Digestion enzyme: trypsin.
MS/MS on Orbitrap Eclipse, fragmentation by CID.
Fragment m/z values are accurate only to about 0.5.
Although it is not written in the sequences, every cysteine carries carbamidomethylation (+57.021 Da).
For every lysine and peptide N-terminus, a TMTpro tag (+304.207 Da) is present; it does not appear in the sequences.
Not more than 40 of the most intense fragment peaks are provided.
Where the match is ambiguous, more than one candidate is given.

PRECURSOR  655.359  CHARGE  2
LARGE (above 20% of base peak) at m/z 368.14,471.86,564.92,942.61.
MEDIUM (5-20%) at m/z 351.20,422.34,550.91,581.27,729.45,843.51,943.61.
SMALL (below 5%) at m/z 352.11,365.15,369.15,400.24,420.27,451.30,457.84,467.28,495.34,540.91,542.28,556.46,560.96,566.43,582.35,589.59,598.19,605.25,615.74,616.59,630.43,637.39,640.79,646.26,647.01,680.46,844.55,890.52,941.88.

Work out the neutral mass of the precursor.
1308.703 Da [(m/z − 1.00728) × 2].

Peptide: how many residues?
The peptide has 8 residues.

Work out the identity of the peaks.
368.14 [y2 +WY], 581.27 [y4 +NV], 680.46 [y5 +V], 630.43 [b3 +DPI], 729.45 [b4 +V], 843.51 [b5 +N], 942.61 [b6 +V], 351.20 [y2-NH3], 352.11 [y2-NH3 isotope], 369.15 [y2 isotope], 582.35 [y4 isotope], 844.55 [b5 isotope], 943.61 [b6 isotope]

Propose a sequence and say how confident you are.
DPIVNVWY 0.99

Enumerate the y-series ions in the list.
y2, y4 and y5.

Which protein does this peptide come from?
Eukaryotic translation initiation factor 3 subunit I (EIF3I, Q13347), residues 31 to 38.

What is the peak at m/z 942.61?
The peak at m/z 942.61 is the ion b6, which here means the first 6 residues (DPIVNV), charge 1+.